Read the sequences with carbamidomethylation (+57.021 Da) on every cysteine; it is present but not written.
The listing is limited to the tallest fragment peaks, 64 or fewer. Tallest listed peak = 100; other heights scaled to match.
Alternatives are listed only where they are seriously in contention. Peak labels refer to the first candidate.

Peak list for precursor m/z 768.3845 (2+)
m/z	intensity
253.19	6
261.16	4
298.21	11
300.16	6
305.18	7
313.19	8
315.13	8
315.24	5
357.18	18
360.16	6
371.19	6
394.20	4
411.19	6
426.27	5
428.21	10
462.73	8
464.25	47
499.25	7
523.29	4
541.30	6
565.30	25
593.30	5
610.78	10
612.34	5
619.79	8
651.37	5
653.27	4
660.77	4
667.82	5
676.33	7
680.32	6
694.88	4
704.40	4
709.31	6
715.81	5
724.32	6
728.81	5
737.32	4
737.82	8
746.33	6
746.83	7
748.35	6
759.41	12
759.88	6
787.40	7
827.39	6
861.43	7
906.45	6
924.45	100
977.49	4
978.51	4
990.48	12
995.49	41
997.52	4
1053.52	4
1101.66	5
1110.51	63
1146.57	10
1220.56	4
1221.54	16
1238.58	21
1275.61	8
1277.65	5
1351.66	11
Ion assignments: {"464.25": "y4+", "565.30": "y5+ +T", "680.32": "y6+ +D", "827.39": "y7+ +F", "924.45": "y8+ +P", "462.73": "y8++", "995.49": "y9+ +A", "1110.51": "y10+ +D", "1238.58": "y11+ +Q", "619.79": "y11++", "1351.66": "y12+ +L", "676.33": "y12++", "298.21": "b3+ +LAL", "426.27": "b4+ +Q", "541.30": "b5+ +D", "612.34": "b6+ +A", "906.45": "y8-H2O+", "1220.56": "y11-H2O+", "1221.54": "y11-NH3+", "610.78": "y11-H2O++", "667.82": "y12-NH3++", "523.29": "b5-H2O+", "759.88": "p-NH3++", "313.19": "internal-ALQ", "315.13": "internal-QDA", "357.18": "internal-LQD", "360.16": "internal-PFD", "428.21": "internal-ALQD"}
Possible identities:
  LALQDAPFDTPYGK (confidence 90%)
Modifications: none; Molecular formula: C71H106N16O22; Monoisotopic mass: 1534.7668 Da; Matched intensity: 69%; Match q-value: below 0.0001; Species: Myxococcus xanthus; Order not fixed by the main ion series: L1-A2, P11-K14

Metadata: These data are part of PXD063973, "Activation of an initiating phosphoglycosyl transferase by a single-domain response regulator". The sample was obtained from Myxococcus xanthus DK 1622. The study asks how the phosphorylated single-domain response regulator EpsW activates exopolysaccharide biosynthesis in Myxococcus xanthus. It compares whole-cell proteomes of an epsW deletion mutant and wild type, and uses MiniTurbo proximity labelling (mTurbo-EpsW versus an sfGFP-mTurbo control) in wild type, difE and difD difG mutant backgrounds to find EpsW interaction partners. Enzyme: trypsin. For these measurements the instrument was Orbitrap Exploris 480 and fragmentation was done by HCD.